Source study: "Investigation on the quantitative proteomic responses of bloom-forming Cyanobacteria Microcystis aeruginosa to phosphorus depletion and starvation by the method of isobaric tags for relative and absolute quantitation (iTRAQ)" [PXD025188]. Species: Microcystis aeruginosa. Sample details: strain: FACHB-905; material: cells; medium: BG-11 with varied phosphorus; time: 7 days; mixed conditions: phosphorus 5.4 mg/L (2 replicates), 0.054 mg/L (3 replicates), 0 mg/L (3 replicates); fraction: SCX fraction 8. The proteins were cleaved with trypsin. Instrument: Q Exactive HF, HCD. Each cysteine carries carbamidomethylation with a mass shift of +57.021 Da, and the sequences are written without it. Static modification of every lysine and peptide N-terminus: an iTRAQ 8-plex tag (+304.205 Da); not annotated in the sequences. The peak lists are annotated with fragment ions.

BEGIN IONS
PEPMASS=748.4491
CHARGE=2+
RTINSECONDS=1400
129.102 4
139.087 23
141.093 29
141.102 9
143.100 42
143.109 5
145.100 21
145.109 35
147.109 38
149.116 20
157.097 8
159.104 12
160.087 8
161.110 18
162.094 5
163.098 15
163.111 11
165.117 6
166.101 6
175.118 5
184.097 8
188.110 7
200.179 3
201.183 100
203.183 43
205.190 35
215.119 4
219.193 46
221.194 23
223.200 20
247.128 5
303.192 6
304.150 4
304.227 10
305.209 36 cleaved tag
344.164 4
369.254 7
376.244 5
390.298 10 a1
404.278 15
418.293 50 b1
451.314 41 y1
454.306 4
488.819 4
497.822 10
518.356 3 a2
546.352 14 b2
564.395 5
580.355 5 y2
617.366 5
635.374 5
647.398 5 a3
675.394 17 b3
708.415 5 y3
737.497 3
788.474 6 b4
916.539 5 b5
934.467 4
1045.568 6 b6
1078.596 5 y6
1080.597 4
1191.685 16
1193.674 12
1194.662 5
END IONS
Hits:
1) IQEIQEK	0.98
Mods: only the fixed ones | Elemental formula: C52[13C]14H114N16[15N]2O20 | Monoisotopic mass: 1494.8867 Da | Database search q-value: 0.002 | From protein: Inosine-5'-monophosphate dehydrogenase (MAE_54850, B0JGP1) | Residues: 123-129